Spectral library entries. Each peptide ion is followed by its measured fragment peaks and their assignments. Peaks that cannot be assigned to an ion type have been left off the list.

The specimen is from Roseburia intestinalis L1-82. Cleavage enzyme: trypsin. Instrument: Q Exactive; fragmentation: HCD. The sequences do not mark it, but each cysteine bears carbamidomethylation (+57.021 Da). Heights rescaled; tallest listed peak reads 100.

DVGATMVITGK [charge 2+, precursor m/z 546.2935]
84.081 <8> [imm. K-NH3] 86.097 <14> [imm. L/I]
88.040 <3> [a(1)] 101.071 <3> [int(GA-CO)]
104.053 <2> [imm. M] 129.066 <1> [int(GA)]
129.102 <9> [y(1)-H2O] 130.086 <2> [y(1)-NH3]
147.113 <4> [y(1)] 157.097 <2> [int(VG)]
186.124 <1> [y(2)-H2O] 187.108 <100> [a(2)]
204.134 <6> [y(2)] 205.101 <1> [int(TM-CO)]
212.103 <2> [int(GAT-H2O)] 215.103 <18> [b(2)]
215.139 <1> [int(IT)] 230.113 <3> [int(GAT)]
233.095 <3> [int(TM)] 272.124 <12> [b(3)]
305.182 <13> [y(3)] 332.163 <3> [int(TMV)]
343.158 <1> [b(4)] 361.154 <3> [int(GATM)]
418.266 <9> [y(4)] 430.239 <1> [y(9)-H2O²⁺]
517.335 <4> [y(5)] 648.374 <4> [y(6)]
749.422 <6> [y(7)] 820.460 <2> [y(8)]
859.472 <2> [y(9)-H2O] 877.481 <18> [y(9)]
ID confidence: 0.99

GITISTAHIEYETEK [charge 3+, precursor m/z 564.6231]
129.102 <17> [y(1)-H2O] 130.086 <9> [y(1)-NH3]
136.076 <7> [imm. Y] 143.118 <100> [a(2)]
147.113 <18> [y(1)] 171.113 <26> [b(2)]
173.092 <2> [int(TA)] 173.128 <2> [int(IS-CO)]
181.108 <2> [int(AH-CO)] 187.144 <69> [int(IT-CO)]
197.128 <2> [int(IT-H2O)] 201.123 <3> [int(IS)]
209.103 <5> [int(AH)] 213.087 <2> [int(ET-H2O)]
215.139 <14> [int(IT)] 223.155 <3> [int(HI-CO)]
231.098 <3> [int(ET)] 243.134 <2> [int(IE)]
251.150 <4> [int(HI)] 254.150 <11> [b(3)-H2O]
258.145 <8> [y(2)-H2O] 272.160 <10> [b(3)]
276.155 <6> [y(2)] 284.160 <4> [int(TIS-H2O)]
302.171 <2> [int(TIS)] 310.151 <3> [int(TAH)]
367.234 <2> [b(4)-H2O] 377.202 <12> [y(3)]
382.208 <2> [b(8)-H2O²⁺] 397.183 <11> [int(STAH)]
488.235 <2> [y(4)-H2O] 506.246 <4> [y(4)]
524.751 <16> [y(8)²⁺] 543.257 <2> [int(HIEY)]
558.618 <3> [precursor-H2O³⁺] 560.270 <5> [y(9)²⁺]
610.792 <5> [y(10)²⁺] 645.303 <4> [y(11)-H2O²⁺]
654.309 <33> [y(11)²⁺] 669.309 <8> [y(5)]
710.852 <5> [y(12)²⁺] 711.353 <6> [y(12)²⁺ 13C]
761.373 <9> [y(13)²⁺] 761.876 <10> [y(13)²⁺ 13C]
780.338 <4> [y(6)-H2O] 798.351 <16> [y(6)]
911.434 <14> [y(7)] 1048.494 <10> [y(8)]
1119.533 <4> [y(9)] 1220.583 <2> [y(10)]
1307.613 <8> [y(11)]
ID confidence: 0.99

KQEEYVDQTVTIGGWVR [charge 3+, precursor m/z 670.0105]
143.118 <3> [int(IG-CO)] 158.092 <4> [y(1)-NH3]
159.091 <14> [imm. W] 171.113 <6> [int(IG)]
173.128 <12> [int(TV-CO)] 175.119 <22> [y(1)]
183.113 <5> [int(TV-H2O)] 185.092 <3> [b(3)-NH3²⁺]
187.144 <21> [int(TI-CO)] 197.128 <11> [int(TI-H2O)]
201.123 <9> [int(TV)] 212.103 <8> [int(QT-H2O)]
215.103 <4> [int(VD)] 215.139 <8> [int(TI)]
230.113 <7> [int(QT)] 235.144 <4> [int(YV-CO)]
239.150 <4> [b(2)-H2O] 240.134 <7> [b(2)-NH3]
244.092 <12> [int(DQ)] 244.107 <3> [int(GW)]
257.160 <10> [b(2)] 258.108 <3> [int(QE)]
259.092 <3> [int(EE)] 263.139 <2> [int(YV)]
274.187 <4> [y(2)] 301.129 <8> [int(GGW)]
327.129 <13> [int(DQT-H2O)] 345.140 <4> [int(DQT)]
378.165 <3> [int(YVD)] 386.200 <4> [b(3)]
387.152 <3> [int(QEE)] 422.155 <3> [int(EEY)]
460.265 <4> [y(3)] 497.234 <2> [b(4)-H2O]
515.245 <8> [b(4)] 517.288 <18> [y(4)]
550.216 <2> [int(QEEY)] 552.254 <11> [b(9)-H2O²⁺]
557.280 <2> [y(5)-NH3] 561.259 <5> [b(9)²⁺]
574.309 <99> [y(5)] 601.790 <3> [b(10)-H2O²⁺]
678.309 <18> [b(5)] 687.393 <34> [y(6)]
749.383 <4> [a(6)] 759.370 <3> [b(6)-H2O]
771.417 <3> [y(7)-NH3] 777.377 <28> [b(6)]
788.440 <100> [y(7)] 887.509 <21> [y(8)]
892.403 <18> [b(7)] 988.557 <10> [y(9)]
1020.461 <11> [b(8)] 1103.500 <15> [b(9)-H2O]
1121.510 <10> [b(9)] 1303.612 <5> [b(11)-H2O]
ID confidence: 0.99